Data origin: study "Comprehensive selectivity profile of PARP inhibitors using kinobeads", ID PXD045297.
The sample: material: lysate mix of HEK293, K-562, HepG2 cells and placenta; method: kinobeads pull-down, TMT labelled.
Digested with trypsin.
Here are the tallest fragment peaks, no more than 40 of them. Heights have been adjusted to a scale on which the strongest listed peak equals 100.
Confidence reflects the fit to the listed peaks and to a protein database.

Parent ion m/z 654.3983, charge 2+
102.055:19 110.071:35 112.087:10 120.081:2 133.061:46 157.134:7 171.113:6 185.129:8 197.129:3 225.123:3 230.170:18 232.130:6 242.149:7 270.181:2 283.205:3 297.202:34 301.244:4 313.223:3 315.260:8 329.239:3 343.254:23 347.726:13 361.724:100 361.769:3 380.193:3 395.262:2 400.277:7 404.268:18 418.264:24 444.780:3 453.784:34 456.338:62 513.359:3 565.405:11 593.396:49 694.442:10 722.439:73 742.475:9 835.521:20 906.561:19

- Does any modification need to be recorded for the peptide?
  Yes, specifically a TMT 6/10/11-plex tag on the N-terminus.

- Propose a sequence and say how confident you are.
  (+229.16)-ILHEIALGVN (0.99)

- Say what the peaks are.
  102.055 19 Imm-E
110.071 35 Imm-H
112.087 10 unknown
120.081 2 unknown
133.061 46 y1
157.134 7 int. IA-CO
171.113 6 int. LG
185.129 8 int. IA
197.129 3 unknown
225.123 3 unknown
230.170 18 tag ion
232.130 6 y2
242.149 7 int. ALG
270.181 2 int. LGV
283.205 3 unknown
297.202 34 unknown
301.244 4 unknown
313.223 3 unknown
315.260 8 a1
329.239 3 unknown
343.254 23 b1
347.726 13 unknown
361.724 100 unknown
361.769 3 unknown
380.193 3 int. LHE
395.262 2 unknown
400.277 7 unknown
404.268 18 unknown
418.264 24 b5²⁺
444.780 3 b6-H2O²⁺
453.784 34 b6²⁺
456.338 62 b2
513.359 3 unknown
565.405 11 a3
593.396 49 b3
694.442 10 a4
722.439 73 b4
742.475 9 unknown
835.521 20 b5
906.561 19 b6

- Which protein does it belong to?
  Receptor-interacting serine/threonine-protein kinase 2 (RIPK2, O43353), residues 124 to 133.

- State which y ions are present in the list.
  y1 and y2.

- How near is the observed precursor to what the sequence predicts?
  From the calculated m/z, 654.3979, an error of +0.7 ppm follows.